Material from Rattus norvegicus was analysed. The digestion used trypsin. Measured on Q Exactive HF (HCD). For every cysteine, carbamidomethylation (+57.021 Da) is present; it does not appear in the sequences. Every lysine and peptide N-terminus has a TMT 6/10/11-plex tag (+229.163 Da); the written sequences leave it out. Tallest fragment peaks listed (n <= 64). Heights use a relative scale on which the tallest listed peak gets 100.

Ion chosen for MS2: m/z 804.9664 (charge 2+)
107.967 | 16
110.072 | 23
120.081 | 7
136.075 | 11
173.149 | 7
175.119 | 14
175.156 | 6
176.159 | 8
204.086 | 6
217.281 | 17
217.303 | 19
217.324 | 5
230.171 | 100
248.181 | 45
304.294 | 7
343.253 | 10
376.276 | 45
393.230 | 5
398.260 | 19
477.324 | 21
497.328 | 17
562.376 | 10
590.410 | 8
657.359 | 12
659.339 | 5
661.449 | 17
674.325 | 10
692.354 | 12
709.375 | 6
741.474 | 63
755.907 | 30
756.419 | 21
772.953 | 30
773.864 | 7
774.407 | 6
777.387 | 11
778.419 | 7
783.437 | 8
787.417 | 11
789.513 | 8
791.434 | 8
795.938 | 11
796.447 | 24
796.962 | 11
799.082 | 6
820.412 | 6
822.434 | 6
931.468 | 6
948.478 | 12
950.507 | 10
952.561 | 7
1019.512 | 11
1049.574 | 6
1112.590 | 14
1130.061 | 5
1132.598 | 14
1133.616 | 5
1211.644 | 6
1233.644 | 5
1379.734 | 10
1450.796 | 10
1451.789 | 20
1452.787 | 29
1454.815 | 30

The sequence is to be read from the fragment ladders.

From precursor m/z 804.9664 and charge 2+, the neutral mass comes to 1607.918 Da.

y series, reading in from the C-terminus, initial value water plus a proton (19.018):
y1 376.276: +357.258 = K(+229.16)
y2 477.324: +101.048 = T
y3 590.410: +113.086 = L/I
y4 661.449: +71.039 = A
y5 789.513: +128.064 = Q
y6 952.561: +163.048 = Y
y7 1112.590: +160.029 = C(+57.02)
y8 1211.644: +99.054 = V
Interval from the last y ion to the full peptide (MH+): 397.28 = an open gap

b-ion ladder, read starting at the N-terminus, from a single proton (1.007):
b2 398.260: +397.253 = perhaps A + P, after taking off the terminal +229.16 (order unknown)
b3 497.328: +99.068 = V
b4 657.359: +160.031 = C(+57.02)
b5 820.412: +163.053 = Y
b6 948.478: +128.066 = Q
b7 1019.512: +71.034 = A
b8 1132.598: +113.086 = L/I
b9 1233.644: +101.046 = T
MH+ minus water minus the last b ion: 357.27 = K(+229.16)

Result: (397.253 Da)VCYQALTK, incomplete where a mass is shown. L stands for leucine or isoleucine, which have the same mass.

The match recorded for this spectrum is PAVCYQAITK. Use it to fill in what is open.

[TMT6plex]-PA weighs 397.253, for the gap of 397.253.
The whole peptide comes to 1607.911 Da, against 1607.918 measured.

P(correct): 99%
Annotated peaks: y1 +K 376.276, y2 +T 477.324, y3 +I 590.410, y4 +A 661.449, y5 +Q 789.513, y6 +Y 952.561, y7 +C 1112.590, y8 +V 1211.644, b2 +PA 398.260, b3 +V 497.328, b4 +C 657.359, b5 +Y 820.412, b6 +Q 948.478, b7 +A 1019.512, b8 +I 1132.598, b9 +T 1233.644, b6-NH3 931.468, precursor-NH3++ 796.447, immonium Y 136.075, cleaved tag 230.171